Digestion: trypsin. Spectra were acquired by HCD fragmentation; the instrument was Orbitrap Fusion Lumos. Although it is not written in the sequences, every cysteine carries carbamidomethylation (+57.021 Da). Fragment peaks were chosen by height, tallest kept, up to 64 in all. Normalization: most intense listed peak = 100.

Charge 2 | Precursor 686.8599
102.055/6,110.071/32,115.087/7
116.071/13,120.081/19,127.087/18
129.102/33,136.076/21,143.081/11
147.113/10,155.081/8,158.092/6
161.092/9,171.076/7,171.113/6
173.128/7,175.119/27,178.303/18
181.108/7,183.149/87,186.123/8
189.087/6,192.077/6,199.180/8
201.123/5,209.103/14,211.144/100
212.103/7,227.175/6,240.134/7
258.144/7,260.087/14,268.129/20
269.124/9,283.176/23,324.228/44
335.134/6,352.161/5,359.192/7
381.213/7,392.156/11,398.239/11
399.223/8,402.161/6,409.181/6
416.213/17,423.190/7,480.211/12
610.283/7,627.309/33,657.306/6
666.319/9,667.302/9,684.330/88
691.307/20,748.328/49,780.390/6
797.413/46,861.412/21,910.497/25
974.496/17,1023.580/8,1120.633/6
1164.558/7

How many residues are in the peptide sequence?
13 amino acid residues.

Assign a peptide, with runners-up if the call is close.
STPLLLGPNGM(+15.99)EK - 99%

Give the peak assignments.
[(102.055, "Imm-E"), (129.102, "y1-H2O"), (147.113, "y1"), (161.092, "a2"), (171.076, "b2-H2O"), (189.087, "b2"), (258.144, "a3"), (268.129, "b3-H2O"), (359.192, "y3-CH4SO"), (381.213, "b4-H2O"), (399.223, "b4"), (416.213, "y4-CH4SO"), (423.190, "y3"), (480.211, "y4"), (627.309, "y6-CH4SO"), (684.330, "y7-CH4SO"), (691.307, "y6"), (748.328, "y7"), (797.413, "y8-CH4SO"), (861.412, "y8"), (910.497, "y9-CH4SO"), (974.496, "y9"), (1023.580, "y10-CH4SO"), (1120.633, "y11-CH4SO")]

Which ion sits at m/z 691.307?
mz=691.307; ion=y6; description=the last 6 residues (PNGMEK), charge 1+

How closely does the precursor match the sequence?
Against the calculated m/z of 686.8607, the error is -1.1 ppm.